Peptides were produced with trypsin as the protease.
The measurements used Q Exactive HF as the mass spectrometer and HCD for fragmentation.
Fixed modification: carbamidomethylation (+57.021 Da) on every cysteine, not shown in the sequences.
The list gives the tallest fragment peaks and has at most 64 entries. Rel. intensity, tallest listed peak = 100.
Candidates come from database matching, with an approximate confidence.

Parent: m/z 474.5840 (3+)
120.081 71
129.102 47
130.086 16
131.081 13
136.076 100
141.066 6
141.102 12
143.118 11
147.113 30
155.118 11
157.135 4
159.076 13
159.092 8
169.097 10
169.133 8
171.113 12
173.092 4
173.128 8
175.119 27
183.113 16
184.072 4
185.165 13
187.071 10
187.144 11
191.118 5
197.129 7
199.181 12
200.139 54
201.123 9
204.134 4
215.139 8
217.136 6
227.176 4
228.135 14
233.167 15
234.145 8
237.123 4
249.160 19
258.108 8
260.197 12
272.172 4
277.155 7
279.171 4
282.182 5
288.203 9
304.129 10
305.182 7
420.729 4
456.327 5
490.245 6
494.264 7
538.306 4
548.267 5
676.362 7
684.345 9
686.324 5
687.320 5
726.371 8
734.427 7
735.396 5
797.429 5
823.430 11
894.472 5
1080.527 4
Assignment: GTYIFPPRPSMR (90%)
Error: +1.1 ppm | Share of listed intensity explained: 34% | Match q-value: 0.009 | Order not shown by the fragments: G1-T2, Y3-I4, P6-R8, P9-M11
Peak identities:
120.081 71 F immonium
129.102 47 n/a
130.086 16 n/a
131.081 13 a2
136.076 100 Y immonium
141.066 6 b2-H2O
141.102 12 n/a
143.118 11 n/a
147.113 30 n/a
155.118 11 n/a
157.135 4 n/a
159.076 13 b2
159.092 8 n/a
169.097 10 n/a
169.133 8 n/a
171.113 12 n/a
173.092 4 n/a
173.128 8 n/a
175.119 27 y1
183.113 16 n/a
184.072 4 n/a
185.165 13 n/a
187.071 10 n/a
187.144 11 n/a
191.118 5 n/a
197.129 7 n/a
199.181 12 n/a
200.139 54 n/a
201.123 9 n/a
204.134 4 n/a
215.139 8 n/a
217.136 6 n/a
227.176 4 n/a
228.135 14 n/a
233.167 15 n/a
234.145 8 n/a
237.123 4 n/a
249.160 19 n/a
258.108 8 n/a
260.197 12 n/a
272.172 4 n/a
277.155 7 n/a
279.171 4 n/a
282.182 5 n/a
288.203 9 n/a
304.129 10 b3-H2O
305.182 7 n/a
420.729 4 y7²⁺
456.327 5 n/a
490.245 6 y4
494.264 7 y8²⁺
538.306 4 n/a
548.267 5 n/a
676.362 7 n/a
684.345 9 n/a
686.324 5 n/a
687.320 5 n/a
726.371 8 y6-NH3
734.427 7 n/a
735.396 5 n/a
797.429 5 n/a
823.430 11 y7-NH3
894.472 5 n/a
1080.527 4 n/a